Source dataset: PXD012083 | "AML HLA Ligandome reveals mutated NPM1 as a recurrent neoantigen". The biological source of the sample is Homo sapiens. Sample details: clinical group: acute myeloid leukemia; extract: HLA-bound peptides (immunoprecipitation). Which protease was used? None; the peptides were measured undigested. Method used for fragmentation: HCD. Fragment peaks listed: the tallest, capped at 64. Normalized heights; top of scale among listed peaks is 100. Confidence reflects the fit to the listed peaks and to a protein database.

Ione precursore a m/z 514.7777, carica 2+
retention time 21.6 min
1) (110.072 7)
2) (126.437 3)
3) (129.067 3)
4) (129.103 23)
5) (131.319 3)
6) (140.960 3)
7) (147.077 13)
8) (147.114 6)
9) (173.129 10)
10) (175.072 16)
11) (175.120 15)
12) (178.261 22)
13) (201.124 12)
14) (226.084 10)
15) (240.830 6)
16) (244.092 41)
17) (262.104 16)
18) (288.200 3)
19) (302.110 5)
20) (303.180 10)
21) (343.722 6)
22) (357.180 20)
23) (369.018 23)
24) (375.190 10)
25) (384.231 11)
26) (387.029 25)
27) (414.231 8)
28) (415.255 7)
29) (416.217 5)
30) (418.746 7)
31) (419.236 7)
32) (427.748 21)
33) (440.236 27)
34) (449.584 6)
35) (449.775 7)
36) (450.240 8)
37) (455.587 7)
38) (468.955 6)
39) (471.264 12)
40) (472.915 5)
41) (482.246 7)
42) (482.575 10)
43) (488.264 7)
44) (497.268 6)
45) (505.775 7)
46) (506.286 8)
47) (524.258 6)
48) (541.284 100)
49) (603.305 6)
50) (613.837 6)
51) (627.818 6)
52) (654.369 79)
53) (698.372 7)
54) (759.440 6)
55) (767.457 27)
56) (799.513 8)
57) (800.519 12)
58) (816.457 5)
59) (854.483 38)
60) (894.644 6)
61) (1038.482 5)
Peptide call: SSSLITHQR (99%)
PTMs: none
Molecular formula: C42H73N15O15
Calculated monoisotopic mass: 1027.5411 Da
Precursor error: -0.2 ppm
Share of listed intensity explained: 64%
Bonds covered: 8 of 8
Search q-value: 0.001
Protein's organism: Homo sapiens
Ions assigned:
imm(H) 110.072
a2 147.077
internal SL-CO 173.129
b2 175.072
y1 175.120
internal SL 201.124
b3-H2O 244.092
b3 262.104
y2 303.180
b4-H2O 357.180
b4 375.190
y6 2+ 384.231
internal SLIT 415.255
y7-H2O 2+ 418.746
y7-NH3 2+ 419.236
y7 2+ 427.748
y3 440.236
y8 2+ 471.264
b5 488.264
p-H2O 2+ 505.775
y4-NH3 524.258
y4 541.284
y5 654.369
y6 767.457
y7 854.483